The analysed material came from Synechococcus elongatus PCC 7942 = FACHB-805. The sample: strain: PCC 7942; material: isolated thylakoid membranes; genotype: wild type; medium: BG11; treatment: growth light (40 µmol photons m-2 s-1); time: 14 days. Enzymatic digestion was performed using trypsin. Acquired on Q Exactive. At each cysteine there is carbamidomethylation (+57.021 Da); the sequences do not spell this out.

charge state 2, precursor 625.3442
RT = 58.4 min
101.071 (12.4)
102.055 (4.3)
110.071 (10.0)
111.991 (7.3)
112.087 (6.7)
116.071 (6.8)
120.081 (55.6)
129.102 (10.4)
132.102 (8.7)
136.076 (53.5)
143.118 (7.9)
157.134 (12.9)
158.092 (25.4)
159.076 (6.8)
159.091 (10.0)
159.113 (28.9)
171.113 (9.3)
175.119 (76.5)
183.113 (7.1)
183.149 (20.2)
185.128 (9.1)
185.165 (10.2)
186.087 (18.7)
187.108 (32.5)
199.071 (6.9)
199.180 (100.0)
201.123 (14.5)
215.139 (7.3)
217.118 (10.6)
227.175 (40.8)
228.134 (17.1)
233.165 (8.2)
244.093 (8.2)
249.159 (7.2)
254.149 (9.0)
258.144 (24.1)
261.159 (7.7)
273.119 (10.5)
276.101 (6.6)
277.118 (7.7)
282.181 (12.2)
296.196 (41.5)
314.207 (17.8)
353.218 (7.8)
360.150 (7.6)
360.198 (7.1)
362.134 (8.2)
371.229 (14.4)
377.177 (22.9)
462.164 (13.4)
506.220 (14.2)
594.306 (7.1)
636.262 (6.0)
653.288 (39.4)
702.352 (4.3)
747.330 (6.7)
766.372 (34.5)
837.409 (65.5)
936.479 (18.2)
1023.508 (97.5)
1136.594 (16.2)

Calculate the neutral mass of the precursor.
1248.674 Da, from (m/z − 1.00728) × 2.

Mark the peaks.
102.055 (immonium E), 112.087 (immonium R-NH3), 120.081 (immonium F), 143.118 (internal VA-CO), 157.134 (internal AL-CO), 158.092 (y1-NH3+), 159.113 (internal SV-CO), 171.113 (internal VA), 175.119 (y1+), 183.113 (internal LS-H2O), 185.128 (internal AL), 187.108 (internal SV), 199.180 (a2+), 201.123 (internal LS), 227.175 (b2+), 233.165 (internal LF-CO), 258.144 (internal SVA), 261.159 (internal LF), 273.119 (y2-NH3+), 277.118 (internal FE), 296.196 (b3-H2O+), 314.207 (b3+), 360.150 (y3-NH3+), 371.229 (internal LSVA), 377.177 (y3+), 506.220 (y4+), 636.262 (y5-NH3+), 653.288 (y5+), 766.372 (y6+), 837.409 (y7+), 936.479 (y8+), 1023.508 (y9+), 1136.594 (y10+)

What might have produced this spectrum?
ILSVALFESDR
Estimated probability: 99%

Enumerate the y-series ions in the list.
y1, y3, y4, y5, y6, y7, y8, y9 and y10.

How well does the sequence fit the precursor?
The theoretical m/z is 625.3430, which gives an error of +2.0 ppm.